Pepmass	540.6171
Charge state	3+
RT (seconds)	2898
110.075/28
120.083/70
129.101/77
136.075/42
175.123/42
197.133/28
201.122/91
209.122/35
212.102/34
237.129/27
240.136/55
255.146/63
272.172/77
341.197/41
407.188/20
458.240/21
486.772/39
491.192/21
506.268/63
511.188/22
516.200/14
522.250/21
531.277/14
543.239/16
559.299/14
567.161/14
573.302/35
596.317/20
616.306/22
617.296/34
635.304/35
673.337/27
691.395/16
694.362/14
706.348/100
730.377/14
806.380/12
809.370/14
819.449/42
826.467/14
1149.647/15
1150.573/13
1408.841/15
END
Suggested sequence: DIKTSQQIAESFPR, probability 0.90
Formula: C70H114N20O24
Intensity explained: 42%
Bond coverage: 6 of 13
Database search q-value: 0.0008
From protein: Restriction enzymes type I helicase subunits and related helicases (Cgl3069, Q8NL80)
Location: 489-502
Organism: Corynebacterium glutamicum
Measured neutral mass: 1618.829 Da
Ions assigned:
| m/z | ion |
|---|---|
| 120.083 | imm(F) |
| 201.122 | a2 |
| 255.146 | y2-NH3 |
| 272.172 | y2 |
| 506.268 | y4 |
| 617.296 | y5-H2O |
| 635.304 | y5 |
| 673.337 | b6 |
| 706.348 | y6 |
| 819.449 | y7 |

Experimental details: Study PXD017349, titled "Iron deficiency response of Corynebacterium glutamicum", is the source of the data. This one is from Corynebacterium glutamicum ATCC 13032. Experimental condition: strain: ATCC 13032; genotype: wild type; material: cells; medium: glucose minimal medium; time: late exponential phase; treatment: regular iron; dose: 36 µM iron. Digestion: trypsin. Instrument = TripleTOF 6600.